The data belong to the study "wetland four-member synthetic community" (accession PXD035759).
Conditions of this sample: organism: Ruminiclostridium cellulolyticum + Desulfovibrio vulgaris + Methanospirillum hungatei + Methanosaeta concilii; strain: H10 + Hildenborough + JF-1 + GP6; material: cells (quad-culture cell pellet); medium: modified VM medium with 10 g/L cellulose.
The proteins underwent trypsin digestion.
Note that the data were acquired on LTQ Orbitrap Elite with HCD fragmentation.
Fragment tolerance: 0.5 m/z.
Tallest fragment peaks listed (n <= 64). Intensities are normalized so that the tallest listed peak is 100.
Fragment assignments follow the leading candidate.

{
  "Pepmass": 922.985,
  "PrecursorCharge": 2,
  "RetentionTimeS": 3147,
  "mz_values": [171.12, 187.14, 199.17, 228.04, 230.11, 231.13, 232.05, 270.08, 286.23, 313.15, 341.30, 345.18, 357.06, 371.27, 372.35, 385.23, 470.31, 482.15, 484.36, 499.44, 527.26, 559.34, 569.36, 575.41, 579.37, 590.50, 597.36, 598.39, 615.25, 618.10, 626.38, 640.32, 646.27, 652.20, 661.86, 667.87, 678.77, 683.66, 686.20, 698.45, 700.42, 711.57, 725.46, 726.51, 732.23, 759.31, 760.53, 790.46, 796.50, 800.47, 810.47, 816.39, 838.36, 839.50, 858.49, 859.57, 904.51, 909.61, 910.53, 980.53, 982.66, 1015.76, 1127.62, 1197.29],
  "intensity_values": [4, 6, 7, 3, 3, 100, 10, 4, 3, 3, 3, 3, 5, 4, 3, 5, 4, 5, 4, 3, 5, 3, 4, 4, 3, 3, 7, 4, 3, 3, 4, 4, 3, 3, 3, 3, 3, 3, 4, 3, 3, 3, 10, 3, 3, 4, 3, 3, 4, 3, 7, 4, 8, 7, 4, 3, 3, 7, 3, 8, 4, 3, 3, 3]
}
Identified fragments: 231.13 is y2 +PD; 199.17 is b2 +VV; 484.36 is b5 +IDG; 597.36 is b6 +I; 725.46 is b7 +Q; 909.61 is b9 +IA; 980.53 is b10 +A; 1127.62 is b11 +F; 700.42 is y7-H2O; 579.37 is b6-H2O; 171.12 is a2; 569.36 is a6; 810.47 is a8; 726.51 is b7+i; 910.53 is b9+i
Peptide candidates:
- VVIDGIQIAAFSDATIPD (confidence 0.99)
Modified residues: none | Chemical formula: C83H133N19O28 | Theoretical neutral mass: 1843.9567 Da | Backbone bonds with an ion: 8 of 17 | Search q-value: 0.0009 | Protein: Phage tail region protein (Ccel_1502, B8I228) | Species: Ruminiclostridium cellulolyticum | Precursor neutral mass: 1843.955 Da | Order not fixed by the main ion series: I3-G5, I8-A9, S12-I16, P17-D18